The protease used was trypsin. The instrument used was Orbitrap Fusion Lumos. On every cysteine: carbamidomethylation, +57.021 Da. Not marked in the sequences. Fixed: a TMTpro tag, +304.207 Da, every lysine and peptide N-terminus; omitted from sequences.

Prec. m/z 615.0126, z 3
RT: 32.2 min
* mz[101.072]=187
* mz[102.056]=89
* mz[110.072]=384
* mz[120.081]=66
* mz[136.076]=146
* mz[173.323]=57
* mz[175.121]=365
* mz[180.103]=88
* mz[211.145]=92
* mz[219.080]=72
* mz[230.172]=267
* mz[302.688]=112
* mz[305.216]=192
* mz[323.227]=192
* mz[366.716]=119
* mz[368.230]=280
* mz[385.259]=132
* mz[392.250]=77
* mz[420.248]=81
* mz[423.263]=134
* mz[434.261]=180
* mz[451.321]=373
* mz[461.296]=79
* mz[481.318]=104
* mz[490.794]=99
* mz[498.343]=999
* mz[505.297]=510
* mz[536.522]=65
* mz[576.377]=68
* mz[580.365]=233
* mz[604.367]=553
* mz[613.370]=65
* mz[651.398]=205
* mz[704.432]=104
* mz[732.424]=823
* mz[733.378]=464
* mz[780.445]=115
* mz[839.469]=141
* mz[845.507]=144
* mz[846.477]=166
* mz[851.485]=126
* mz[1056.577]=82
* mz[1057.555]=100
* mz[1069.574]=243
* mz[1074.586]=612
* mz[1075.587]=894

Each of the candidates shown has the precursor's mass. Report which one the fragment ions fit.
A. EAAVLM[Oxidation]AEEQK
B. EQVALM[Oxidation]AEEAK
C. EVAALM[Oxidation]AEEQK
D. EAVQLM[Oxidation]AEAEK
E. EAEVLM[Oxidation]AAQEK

D; EAVQLM[Oxidation]AEAEK. Count the b and y ions that match: 3 for A, 7 for B, 3 for C, 10 for D and 5 for E.

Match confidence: 99%
Interpreted peaks: y1 = 451.32, y2 = 580.37, y3 = 651.40, y4 = 780.45, y5 = 851.49, b1 = 434.26, b2 = 505.30, b3 = 604.37, b4 = 732.42, b5 = 845.51, a3 = 576.38, a4 = 704.43, immonium Q = 101.07, immonium E = 102.06, whole tag = 305.22
Likely interfering peptide: SPEDLPLR [z=2] - y1 = 175.12, y3 = 385.26, y4 = 498.34, y5 = 613.37, y7 = 839.47